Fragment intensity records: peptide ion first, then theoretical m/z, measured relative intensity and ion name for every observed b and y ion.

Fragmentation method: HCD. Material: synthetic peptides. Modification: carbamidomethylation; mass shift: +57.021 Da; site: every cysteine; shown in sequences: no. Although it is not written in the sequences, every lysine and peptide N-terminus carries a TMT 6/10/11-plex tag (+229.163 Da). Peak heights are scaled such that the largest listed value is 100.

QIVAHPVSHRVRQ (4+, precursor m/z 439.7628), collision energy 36
-----
147.076; 2 y1
326.858; 5 y8^3
348.207; 3 y5^2
358.229; 39 b1
372.544; 2 y9^3
389.742; 3 b5^2
391.723; 6 y6^2
402.246; 3 y3
441.257; 10 y7^2
471.313; 48 b2
489.783; 100 y8^2
558.313; 9 y9^2
570.381; 41 b3
593.831; 13 y10^2
641.418; 54 b4
643.365; 2 y11^2
695.406; 1 y5
699.907; 2 y12^2
778.477; 2 b5
978.559; 2 y8
-----

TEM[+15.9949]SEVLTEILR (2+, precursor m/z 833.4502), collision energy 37
-----
175.119; 100 y1
288.203; 19 y2
331.218; 37 b1
401.287; 45 y3
460.260; 50 b2
530.330; 13 y4
607.296; 6 b3
631.377; 11 y5
744.461; 17 y6
823.370; 19 b5
843.530; 28 y7
922.439; 33 b6
972.572; 40 y8
1035.523; 11 b7
1059.604; 37 y9
1206.640; 5 y10
1265.613; 11 b9
-----

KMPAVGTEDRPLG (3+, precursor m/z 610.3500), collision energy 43
-----
189.123; 10 y2
286.176; 49 y3
294.218; 100 b1^2
359.738; 75 b2^2
408.264; 18 b3^2
442.277; 96 y4
443.783; 98 b4^2
493.317; 45 b5^2
521.828; 42 b6^2
557.304; 33 y5
572.352; 17 b7^2
587.428; 46 b1
636.873; 12 b8^2
694.386; 29 b9^2
718.469; 9 b2
844.416; 57 y8
886.558; 12 b4
943.484; 19 y9
1014.521; 13 y10
1111.574; 55 y11
1242.615; 20 y12
-----